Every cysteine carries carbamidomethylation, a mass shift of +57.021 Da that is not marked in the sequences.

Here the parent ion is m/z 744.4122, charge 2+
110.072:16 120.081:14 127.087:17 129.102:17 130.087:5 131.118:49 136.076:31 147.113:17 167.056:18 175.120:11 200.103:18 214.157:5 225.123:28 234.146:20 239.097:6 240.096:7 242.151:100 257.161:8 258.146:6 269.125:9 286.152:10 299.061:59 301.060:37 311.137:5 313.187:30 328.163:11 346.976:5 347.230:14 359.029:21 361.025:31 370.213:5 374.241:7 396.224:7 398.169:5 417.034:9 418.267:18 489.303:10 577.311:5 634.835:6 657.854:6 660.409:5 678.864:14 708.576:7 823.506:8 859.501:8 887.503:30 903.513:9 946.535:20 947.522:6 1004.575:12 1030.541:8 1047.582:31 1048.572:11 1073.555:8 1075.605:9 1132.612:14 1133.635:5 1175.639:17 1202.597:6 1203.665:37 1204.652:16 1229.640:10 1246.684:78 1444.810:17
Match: IQAGATSAQK(+43.01)AALSK
Est. probability: 0.90
Modifications: carbamylation on K10
Matched intensity: 43%
Organism: Enterobacter cloacae
Precursor neutral mass: 1486.810 Da
Order not fixed by the main ion series: I1-Q2, A8-Q9
Peak annotations:
242.151: b2
1246.684: y13
1047.582: y10
313.187: b3
225.123: b2-NH3
234.146: y2
946.535: y9
418.267: y4
200.103: QA internal
1175.639: y12
147.113: y1
129.102: y1-H2O
678.864: y14-H2O 2+
347.230: y3
328.163: QAGA internal
489.303: y5
859.501: y8
214.157: a2
370.213: b4
130.087: y1-NH3
660.409: y6

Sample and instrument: Derived from Enterobacter cloacae. Sample details: strain: ATCC 23355; material: cell lysate; extract: streptavidin enrichment of click-labelled proteins. Digest: trypsin. The peptides were measured on Q Exactive Plus. Fragments with a clear isotope pattern were recalculated as singly charged ions.